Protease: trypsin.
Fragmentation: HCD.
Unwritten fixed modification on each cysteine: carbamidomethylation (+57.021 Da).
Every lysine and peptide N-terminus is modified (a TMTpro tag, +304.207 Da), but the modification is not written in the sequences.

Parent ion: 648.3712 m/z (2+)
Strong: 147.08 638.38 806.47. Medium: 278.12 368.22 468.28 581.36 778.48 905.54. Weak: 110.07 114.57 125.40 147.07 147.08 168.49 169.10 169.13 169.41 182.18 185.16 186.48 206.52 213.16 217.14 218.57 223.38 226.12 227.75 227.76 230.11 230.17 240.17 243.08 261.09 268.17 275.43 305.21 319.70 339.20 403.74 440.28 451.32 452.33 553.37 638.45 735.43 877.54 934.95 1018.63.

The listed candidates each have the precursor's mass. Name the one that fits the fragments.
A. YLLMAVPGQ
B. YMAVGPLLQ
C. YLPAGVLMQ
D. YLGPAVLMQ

YLGPAVLMQ (D). For the b and y ions, the match counts are 3 for A, 2 for B, 7 for C and 9 for D.

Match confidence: 99%
Annotated peaks: [(147.08, "y1"), (169.10, "int(PA)"), (185.16, "int(VL-CO)"), (213.16, "int(VL)"), (226.12, "int(GPA)"), (261.09, "y2-NH3"), (268.17, "int(LGP)"), (278.12, "y2"), (305.21, "tag ion"), (339.20, "int(LGPA)"), (440.28, "a1"), (468.28, "b1"), (553.37, "a2"), (581.36, "b2"), (638.38, "b3"), (735.43, "b4"), (778.48, "a5"), (806.47, "b5"), (877.54, "a6"), (905.54, "b6"), (1018.63, "b7")]